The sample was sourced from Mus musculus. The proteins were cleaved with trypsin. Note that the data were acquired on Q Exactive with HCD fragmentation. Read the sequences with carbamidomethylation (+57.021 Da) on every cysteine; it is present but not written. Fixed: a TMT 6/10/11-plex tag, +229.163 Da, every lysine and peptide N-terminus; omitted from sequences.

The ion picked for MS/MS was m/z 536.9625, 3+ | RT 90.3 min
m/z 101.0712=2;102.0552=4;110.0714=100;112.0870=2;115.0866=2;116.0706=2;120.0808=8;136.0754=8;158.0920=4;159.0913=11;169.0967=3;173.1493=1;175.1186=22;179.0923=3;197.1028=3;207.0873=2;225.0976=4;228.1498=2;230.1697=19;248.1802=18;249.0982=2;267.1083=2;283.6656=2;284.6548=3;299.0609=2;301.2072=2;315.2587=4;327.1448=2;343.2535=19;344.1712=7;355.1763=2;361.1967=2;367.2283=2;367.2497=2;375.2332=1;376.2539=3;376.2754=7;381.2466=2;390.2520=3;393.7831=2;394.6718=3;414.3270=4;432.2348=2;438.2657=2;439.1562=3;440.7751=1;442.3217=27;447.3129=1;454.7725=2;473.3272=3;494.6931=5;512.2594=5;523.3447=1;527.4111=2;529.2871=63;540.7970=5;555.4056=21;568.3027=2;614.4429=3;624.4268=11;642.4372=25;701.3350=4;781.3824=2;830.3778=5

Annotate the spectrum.
  110.0714 H immonium
  529.2871 y4
  442.3217 b2
  642.4372 b4
  175.1186 y1
  555.4056 b3
  230.1697 whole tag
  343.2535 b1
  159.0913 W immonium
  624.4268 b4-H2O
  344.1712 y2-NH3
  830.3778 y7
  512.2594 y4-NH3
  540.7970 b8^2
  701.3350 y6
  315.2587 a1
  158.0920 y1-NH3
  225.0976 int SH
  102.0552 E immonium
  414.3270 a2
  390.2520 b5^2
  169.0967 int PA
  197.1028 int SH-CO
  614.4429 a4
  439.1562 int HEGD
  381.2466 b5-H2O^2
  112.0870 R-NH3 immonium
  267.1083 int HE
  527.4111 a3
  361.1967 y2
  454.7725 b6^2
  432.2348 y3
  207.0873 int SH-H2O
  355.1763 int PAW
  249.0982 int HE-H2O

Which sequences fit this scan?
1. LVISHEGDPAWR - confident, 99%

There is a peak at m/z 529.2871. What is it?
m/z 529.2871 is identified as y4, representing the last 4 residues (PAWR), charge 1+.

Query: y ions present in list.
y1, y2, y3, y4, y6 and y7.